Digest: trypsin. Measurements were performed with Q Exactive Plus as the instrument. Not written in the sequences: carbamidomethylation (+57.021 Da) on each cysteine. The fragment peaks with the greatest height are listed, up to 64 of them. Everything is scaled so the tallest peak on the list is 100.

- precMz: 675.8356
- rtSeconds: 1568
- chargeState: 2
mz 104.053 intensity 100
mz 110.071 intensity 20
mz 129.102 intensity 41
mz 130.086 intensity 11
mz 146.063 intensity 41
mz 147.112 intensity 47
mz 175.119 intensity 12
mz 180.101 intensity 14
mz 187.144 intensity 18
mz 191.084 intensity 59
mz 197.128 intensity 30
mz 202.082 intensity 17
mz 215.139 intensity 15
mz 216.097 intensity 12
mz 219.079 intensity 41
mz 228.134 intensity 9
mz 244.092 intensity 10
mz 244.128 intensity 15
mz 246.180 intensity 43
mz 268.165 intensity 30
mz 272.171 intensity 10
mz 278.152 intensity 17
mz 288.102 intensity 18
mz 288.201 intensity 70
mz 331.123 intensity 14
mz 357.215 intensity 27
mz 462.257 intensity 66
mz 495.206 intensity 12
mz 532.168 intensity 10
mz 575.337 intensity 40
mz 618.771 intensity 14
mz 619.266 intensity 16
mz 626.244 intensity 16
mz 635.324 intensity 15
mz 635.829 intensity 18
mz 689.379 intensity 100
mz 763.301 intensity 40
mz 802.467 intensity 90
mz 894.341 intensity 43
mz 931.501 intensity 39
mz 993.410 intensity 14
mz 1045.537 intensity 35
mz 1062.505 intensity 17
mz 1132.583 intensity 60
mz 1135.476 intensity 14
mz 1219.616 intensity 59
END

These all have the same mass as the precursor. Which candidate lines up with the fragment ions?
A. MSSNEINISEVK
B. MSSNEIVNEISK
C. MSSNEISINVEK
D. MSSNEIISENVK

A. b and y ion matches: 11 for A, 8 for B, 8 for C and 9 for D.

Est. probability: 0.90
Peak identities:
  104.053 imm. M
  129.102 y1-H2O
  130.086 y1-NH3
  147.112 y1
  191.084 a2
  202.082 internal-SN
  216.097 internal-NE-CO
  219.079 b2
  228.134 internal-IN
  244.092 internal-NE
  246.180 y2
  288.102 b3-H2O
  331.123 internal-SNE
  357.215 y3-H2O
  462.257 y4
  532.168 b5-NH3
  575.337 y5
  689.379 y6
  802.467 y7
  931.501 y8
  1045.537 y9
  1132.583 y10
  1219.616 y11